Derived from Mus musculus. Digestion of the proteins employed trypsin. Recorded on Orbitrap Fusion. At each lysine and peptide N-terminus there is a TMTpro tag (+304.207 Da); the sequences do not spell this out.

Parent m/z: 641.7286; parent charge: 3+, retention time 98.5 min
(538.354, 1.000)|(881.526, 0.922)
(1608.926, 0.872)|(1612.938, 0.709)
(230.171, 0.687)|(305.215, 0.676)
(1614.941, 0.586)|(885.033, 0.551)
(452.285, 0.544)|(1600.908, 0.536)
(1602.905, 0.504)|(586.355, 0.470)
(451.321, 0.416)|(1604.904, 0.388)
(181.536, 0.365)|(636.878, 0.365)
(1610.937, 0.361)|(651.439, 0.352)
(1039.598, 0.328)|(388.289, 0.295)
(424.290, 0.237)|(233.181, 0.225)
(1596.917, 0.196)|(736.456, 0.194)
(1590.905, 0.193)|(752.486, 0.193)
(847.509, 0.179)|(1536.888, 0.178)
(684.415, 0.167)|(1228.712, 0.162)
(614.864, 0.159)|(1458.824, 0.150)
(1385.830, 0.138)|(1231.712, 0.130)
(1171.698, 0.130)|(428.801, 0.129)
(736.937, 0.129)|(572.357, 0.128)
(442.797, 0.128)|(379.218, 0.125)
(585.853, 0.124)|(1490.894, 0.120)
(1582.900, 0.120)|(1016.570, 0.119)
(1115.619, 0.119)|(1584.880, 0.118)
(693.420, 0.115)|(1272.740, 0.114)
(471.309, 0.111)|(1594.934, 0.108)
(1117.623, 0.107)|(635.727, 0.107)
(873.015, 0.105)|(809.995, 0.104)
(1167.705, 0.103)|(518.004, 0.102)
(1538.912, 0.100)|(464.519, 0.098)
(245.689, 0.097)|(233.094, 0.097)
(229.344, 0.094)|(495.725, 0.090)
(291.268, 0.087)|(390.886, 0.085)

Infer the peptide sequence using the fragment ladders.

The 3+ precursor ion, m/z 641.7286, has neutral mass 1922.164 Da.

Starting from water plus a proton (19.018), the y series reads from the C-terminus:
y1 451.321: +432.303 = K(+304.21)
y2 538.354: +87.033 = S
y3 651.439: +113.085 = L/I
y4 752.486: +101.047 = T
y5 881.526: +129.040 = E
y7 1039.598: +158.072 = a gap, perhaps A + S, or G + T
From the final y ion to the whole peptide (MH+): 883.57 = a gap, perhaps F + K(+304.21), after taking off the terminal +304.21

The b series goes from the N-terminus, and its starting value is a proton (1.007):
b1 452.285: +451.278 = F with the terminal +304.21
b? 1171.698: +719.413 = an open gap
b? 1272.740: +101.042 = T
b? 1385.830: +113.090 = L/I
Whole peptide (MH+, less water) minus the last b ion: 519.33 = a gap, perhaps K(+304.21) + S

Across the two ladders, b 452.285 to the complement of y 1039.598: 432.30 = K(+304.21)

These steps get as far as FK(158.072 Da)ETLSK, leaving the gaps open. Any L could be I.

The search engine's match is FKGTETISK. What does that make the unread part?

158.072 Da is GT, whose residues add up to 158.069.
Total: 1922.166 Da calculated, 1922.164 Da from the precursor.

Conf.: 99%
Matched peaks: tag ion at 305.215 | a1 at 424.290 | b2(2+) at 442.797 | y1 at 451.321 | b1 at 452.285 | b3(2+) at 471.309 | y2 at 538.354 | b5(2+) at 586.355 | precursor-18(3+) at 635.727 | b6(2+) at 636.878 | y3 at 651.439 | b7-18(2+) at 684.415 | b7(2+) at 693.420 | y8(2+) at 736.456 | b8(2+) at 736.937 | y4 at 752.486 | y5 at 881.526 | y7 at 1039.598 | b5 at 1171.698 | b6 at 1272.740 | b7 at 1385.830